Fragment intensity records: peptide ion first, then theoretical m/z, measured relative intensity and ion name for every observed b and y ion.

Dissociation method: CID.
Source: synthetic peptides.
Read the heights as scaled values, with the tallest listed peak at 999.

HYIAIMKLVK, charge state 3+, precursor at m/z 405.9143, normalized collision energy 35
<pre>
147.113(184) <y1>
180.136(3) <y3^2+>
243.129(25) <b4^2+>
244.184(33) <y4^2+>
246.181(57) <y2>
299.671(13) <b5^2+>
301.130(217) <b2>
309.704(196) <y5^2+>
359.265(247) <y3>
365.191(26) <b6^2+>
366.246(137) <y6^2+>
401.765(2) <y7^2+>
414.214(137) <b3>
429.239(38) <b7^2+>
458.307(194) <y8^2+>
485.251(999) <b4>
487.360(375) <y4>
535.315(282) <b9^2+>
539.838(257) <y9^2+>
598.335(454) <b5>
618.401(482) <y5>
729.375(197) <b6>
731.485(86) <y6>
802.522(107) <y7>
857.470(45) <b7>
915.606(2) <y8>
970.554(5) <b8>
</pre>

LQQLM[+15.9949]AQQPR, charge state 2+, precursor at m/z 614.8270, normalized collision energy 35
<pre>
175.119(23) <y1>
242.150(332) <b2>
272.172(967) <y2>
300.167(1) <y5^2+>
370.208(240) <b3>
400.230(661) <y3>
430.226(4) <y7^2+>
483.293(182) <b4>
494.256(438) <y8^2+>
528.289(303) <y4>
558.285(124) <y9^2+>
599.326(528) <y5>
630.328(169) <b5>
701.365(167) <b6>
746.361(575) <y6>
829.424(439) <b7>
859.445(564) <y7>
957.482(882) <b8>
987.504(999) <y8>
1054.535(16) <b9>
1115.563(1) <y9>
</pre>

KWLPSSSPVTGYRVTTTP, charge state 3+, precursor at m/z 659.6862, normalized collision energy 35
<pre>
217.118(17) <y2>
263.163(2) <b4^2+>
315.182(1) <b2>
318.166(10) <y3>
337.695(1) <y6^2+>
350.195(1) <b6^2+>
419.214(7) <y4>
419.227(7) <y7^2+>
428.266(10) <b3>
442.237(4) <b8^2+>
491.771(14) <b9^2+>
498.261(11) <y9^2+>
518.282(11) <y5>
525.318(4) <b4>
542.295(22) <b10^2+>
570.806(20) <b11^2+>
596.322(22) <y11^2+>
612.350(8) <b5>
652.338(4) <b12^2+>
674.383(7) <y6>
683.354(4) <y13^2+>
699.382(3) <b6>
726.870(4) <y14^2+>
730.388(42) <b13^2+>
775.396(14) <y15^2+>
779.922(65) <b14^2+>
786.414(14) <b7>
830.446(137) <b15^2+>
831.938(23) <y16^2+>
837.446(14) <y7>
880.970(246) <b16^2+>
883.467(9) <b8>
894.468(25) <y8>
924.978(10) <y17^2+>
931.494(999) <b17^2+>
982.536(9) <b9>
995.516(10) <y9>
1083.583(2) <b10>
1094.584(2) <y10>
1140.605(2) <b11>
1191.637(2) <y11>
</pre>

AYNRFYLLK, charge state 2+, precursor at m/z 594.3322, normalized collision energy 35
<pre>
235.108(11) <b2>
260.197(171) <y2>
326.664(4) <b5^2+>
349.151(1) <b3>
373.281(100) <y3>
408.195(15) <b6^2+>
420.261(1) <y6^2+>
464.737(47) <b7^2+>
477.282(50) <y7^2+>
505.252(80) <b4>
521.279(11) <b8^2+>
536.344(53) <y4>
558.814(45) <y8^2+>
652.320(63) <b5>
683.413(61) <y5>
815.383(274) <b6>
839.514(20) <y6>
928.468(954) <b7>
953.557(60) <y7>
1041.552(999) <b8>
1116.620(5) <y8>
</pre>

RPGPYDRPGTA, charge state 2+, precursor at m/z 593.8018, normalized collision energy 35
<pre>
191.103(20) <y2>
248.124(7) <y3>
254.161(521) <b2>
311.183(24) <b3>
343.666(4) <b6^2+>
345.177(108) <y4>
390.188(6) <y7^2+>
408.235(12) <b4>
421.717(438) <b7^2+>
438.714(86) <y8^2+>
467.225(25) <y9^2+>
470.243(6) <b8^2+>
498.754(45) <b9^2+>
501.278(999) <y5>
515.751(190) <y10^2+>
549.278(490) <b10^2+>
571.299(65) <b5>
616.305(41) <y6>
686.326(976) <b6>
779.368(31) <y7>
842.427(77) <b7>
876.421(92) <y8>
933.442(645) <y9>
939.480(1) <b8>
996.501(1) <b9>
1030.495(494) <y10>
</pre>

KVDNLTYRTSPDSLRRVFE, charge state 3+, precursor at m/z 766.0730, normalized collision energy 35
<pre>
228.171(6) <b2>
229.124(2) <b4^2+>
295.129(22) <y2>
336.190(2) <b6^2+>
343.198(62) <b3>
353.703(7) <y5^2+>
394.197(6) <y3>
410.245(17) <y6^2+>
453.761(999) <y7^2+>
457.241(10) <b4>
511.275(10) <y8^2+>
546.296(9) <b9^2+>
550.298(45) <y4>
559.801(44) <y9^2+>
570.325(17) <b5>
589.812(39) <b10^2+>
603.317(59) <y10^2+>
638.338(14) <b11^2+>
653.841(105) <y11^2+>
671.372(13) <b6>
695.852(56) <b12^2+>
706.399(28) <y5>
739.368(43) <b13^2+>
795.910(11) <b14^2+>
813.423(11) <y13^2+>
819.484(18) <y6>
834.436(45) <b7>
863.947(56) <y14^2+>
873.960(33) <b15^2+>
906.516(55) <y7>
920.489(37) <y15^2+>
977.511(160) <y16^2+>
990.537(34) <b8>
1001.545(9) <b17^2+>
1021.543(8) <y8>
1035.024(50) <y17^2+>
1084.558(69) <y18^2+>
1091.584(6) <b9>
1118.595(11) <y9>
1178.616(12) <b10>
1205.627(3) <y10>
1275.669(2) <b11>
1306.675(4) <y11>
1390.696(283) <b12>
1477.728(1) <b13>
</pre>